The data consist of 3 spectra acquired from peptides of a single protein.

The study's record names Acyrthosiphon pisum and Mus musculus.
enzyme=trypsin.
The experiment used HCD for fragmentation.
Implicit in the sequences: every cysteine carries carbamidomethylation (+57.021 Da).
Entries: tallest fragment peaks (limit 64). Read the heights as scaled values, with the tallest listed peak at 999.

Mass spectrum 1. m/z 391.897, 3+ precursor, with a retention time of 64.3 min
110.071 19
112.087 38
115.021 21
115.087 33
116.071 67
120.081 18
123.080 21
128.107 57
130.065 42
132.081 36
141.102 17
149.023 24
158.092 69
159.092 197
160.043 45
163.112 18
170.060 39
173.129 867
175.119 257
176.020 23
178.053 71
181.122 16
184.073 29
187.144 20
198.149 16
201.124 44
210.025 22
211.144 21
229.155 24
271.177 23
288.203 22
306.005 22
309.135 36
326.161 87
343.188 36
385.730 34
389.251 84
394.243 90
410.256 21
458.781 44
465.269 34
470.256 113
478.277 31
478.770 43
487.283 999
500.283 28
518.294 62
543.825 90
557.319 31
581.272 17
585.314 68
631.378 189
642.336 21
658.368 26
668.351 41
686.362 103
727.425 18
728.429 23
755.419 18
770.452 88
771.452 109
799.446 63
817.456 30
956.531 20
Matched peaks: y1 +R (175.12) | y2 +L (288.20) | y3 +T (389.25) | y4 +E (518.29) | y5 +L (631.38) | y6 2+ +R (394.24) | y7 2+ +W (487.28) | y8 2+ +L (543.83) | b2 +SL (201.12) | b8 2+ (500.28) | y1-NH3 (158.09) | y2-NH3 (271.18) | y6-NH3 (770.45) | y6-NH3 2+ (385.73) | y7-NH3 (956.53) | y7-H2O 2+ (478.28) | y7-NH3 2+ (478.77) | a2 (173.13) | internal-WR (343.19) | internal-WRLE (585.31) | R-NH3 immonium (112.09) | W immonium (159.09)
Peptide candidates:
1) SLWRLETLR 99%

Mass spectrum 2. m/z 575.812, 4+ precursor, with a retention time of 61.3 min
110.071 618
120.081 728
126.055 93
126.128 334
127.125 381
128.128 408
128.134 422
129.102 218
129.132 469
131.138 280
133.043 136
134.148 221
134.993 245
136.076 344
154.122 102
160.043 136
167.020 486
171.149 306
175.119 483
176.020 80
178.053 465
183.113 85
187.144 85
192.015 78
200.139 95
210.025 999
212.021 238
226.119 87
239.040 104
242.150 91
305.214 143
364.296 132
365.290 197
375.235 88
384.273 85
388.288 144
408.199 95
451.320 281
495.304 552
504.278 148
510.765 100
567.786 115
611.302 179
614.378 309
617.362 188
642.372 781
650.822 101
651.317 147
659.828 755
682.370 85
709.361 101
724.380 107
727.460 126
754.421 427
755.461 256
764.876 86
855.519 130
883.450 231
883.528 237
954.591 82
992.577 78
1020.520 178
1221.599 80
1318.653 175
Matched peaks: y1 +R (175.12) | y3 +VT (375.24) | y4 +E (504.28) | y5 +I (617.36) | y6 +H (754.42) | y8 +HE (1020.52) | y8 2+ (510.77) | y9 2+ +N (567.79) | y10 +S (1221.60) | y10 2+ (611.30) | y11 +P (1318.65) | y11 2+ (659.83) | y12 2+ +V (709.36) | b4 (495.30) | b5 +F (642.37) | b6 +L (755.46) | y11-H2O 2+ (650.82) | y11-NH3 2+ (651.32) | y13-NH3 2+ (764.88) | a5 (614.38) | a6 (727.46) | internal-PQ (226.12) | internal-LQ (242.15) | H immonium (110.07) | F immonium (120.08)
Peptide candidates:
1) RLPQFLQVPSNHEHIEVTR 99%

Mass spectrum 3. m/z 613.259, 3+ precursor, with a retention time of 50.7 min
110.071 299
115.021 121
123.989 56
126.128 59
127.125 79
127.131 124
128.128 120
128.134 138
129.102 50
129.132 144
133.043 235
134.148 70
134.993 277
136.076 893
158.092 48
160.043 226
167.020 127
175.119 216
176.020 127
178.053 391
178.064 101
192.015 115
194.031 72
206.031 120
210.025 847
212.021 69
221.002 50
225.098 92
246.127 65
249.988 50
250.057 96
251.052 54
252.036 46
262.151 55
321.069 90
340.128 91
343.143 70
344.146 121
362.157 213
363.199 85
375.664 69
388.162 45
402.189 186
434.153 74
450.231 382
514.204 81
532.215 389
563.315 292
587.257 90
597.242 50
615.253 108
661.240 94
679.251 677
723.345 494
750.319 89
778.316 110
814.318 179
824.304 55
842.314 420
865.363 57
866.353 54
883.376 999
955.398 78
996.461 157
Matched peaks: y1 +R (175.12) | y2 +S (262.15) | y3 +T (363.20) | y4 +S (450.23) | y5 +L (563.32) | y6 +C (723.35) | y7 +C (883.38) | y8 +L (996.46) | b2 +HS (225.10) | b3 +Y (388.16) | b5 +SG (532.22) | b6 +M[+15.9949] (679.25) | b6 2+ (340.13) | b7 +Y (842.31) | b8 +L (955.40) | y1-NH3 (158.09) | y7-H2O (865.36) | y7-NH3 (866.35) | b5-H2O (514.20) | b6-CH4SO (615.25) | b6-H2O (661.24) | b7-CH4SO (778.32) | b7-H2O (824.30) | a7 (814.32) | internal-CC (321.07) | internal-LCC (434.15) | H immonium (110.07) | C(cam) immonium (133.04) | Y immonium (136.08)
Peptide candidates:
1) HSYSGM[+15.9949]YLCCLSTSR 99%

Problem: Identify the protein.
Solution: Ryanodine receptor 2 (Ryr2, E9Q401, Mus musculus).